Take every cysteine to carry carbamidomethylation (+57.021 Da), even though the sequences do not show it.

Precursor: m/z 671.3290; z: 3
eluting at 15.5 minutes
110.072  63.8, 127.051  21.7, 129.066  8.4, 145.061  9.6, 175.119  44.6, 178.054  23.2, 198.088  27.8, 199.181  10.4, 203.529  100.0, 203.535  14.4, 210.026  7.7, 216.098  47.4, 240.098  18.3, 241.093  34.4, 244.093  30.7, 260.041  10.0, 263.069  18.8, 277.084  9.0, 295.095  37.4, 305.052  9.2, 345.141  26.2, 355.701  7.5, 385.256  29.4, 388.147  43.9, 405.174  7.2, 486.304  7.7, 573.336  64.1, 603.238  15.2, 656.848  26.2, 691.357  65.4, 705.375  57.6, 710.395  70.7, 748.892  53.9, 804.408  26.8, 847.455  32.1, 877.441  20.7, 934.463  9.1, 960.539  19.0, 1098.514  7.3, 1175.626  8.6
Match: [+43.0058]-TNEQSPHSQIHHSTPIR
Estimated probability: 0.99
Mods: carbamylation on the N-terminus; Molecular formula: C83H130N30O29; Mass error: +1.6 ppm; Explained intensity: 68%; Source protein: DNA-binding protein SATB2 (SATB2, Q9UPW6); Residues: 267-283; Protein's organism: Homo sapiens; Neutral mass: 2010.965 Da; Order not shown by the fragments: S8-Q9, P15-I16
Assignments: immonium H (110.072), b1 (145.061), y1 (175.119), internal QS-H2O (198.088), internal QS (216.098), b2-H2O (241.093), internal NE (244.093), internal EQS (345.141), y6++ (355.701), y3 (385.256), b3 (388.147), y4 (486.304), y5 (573.336), b5 (603.238), y11++ (656.848), y12++ (705.375), y6 (710.395), y13++ (748.892), y14-NH3++ (804.408), y7 (847.455), y15++ (877.441), y16++ (934.463), y8 (960.539), y10 (1175.626)

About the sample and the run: Taxonomy: Homo sapiens. Experimental condition: strain: U2OS; material: cells; method: Q Exactive HF; fraction: F1. Enzyme: trypsin. The method of fragmentation was HCD.